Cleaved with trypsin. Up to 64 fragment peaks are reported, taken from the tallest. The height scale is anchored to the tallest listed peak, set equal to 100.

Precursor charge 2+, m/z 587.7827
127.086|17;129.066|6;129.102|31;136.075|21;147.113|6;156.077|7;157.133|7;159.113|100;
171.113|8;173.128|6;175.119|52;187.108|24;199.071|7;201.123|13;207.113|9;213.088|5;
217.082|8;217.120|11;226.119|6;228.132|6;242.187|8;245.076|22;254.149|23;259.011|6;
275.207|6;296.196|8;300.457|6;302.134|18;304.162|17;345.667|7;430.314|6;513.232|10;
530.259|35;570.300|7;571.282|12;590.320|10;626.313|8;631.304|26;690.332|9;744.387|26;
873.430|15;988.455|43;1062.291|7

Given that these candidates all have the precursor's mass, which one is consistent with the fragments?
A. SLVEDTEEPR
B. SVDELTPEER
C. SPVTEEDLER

Which one? B, SVDELTPEER. For the b and y ions, the match counts are 4 for A, 9 for B and 2 for C.

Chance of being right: 0.99
Explained peaks: 175.119 = y1, 304.162 = y2, 530.259 = y4, 631.304 = y5, 744.387 = y6, 873.430 = y7, 988.455 = y8, 187.108 = b2, 302.134 = b3, 513.232 = y4-NH3, 159.113 = a2, 217.082 = DE-CO internal, 245.076 = DE internal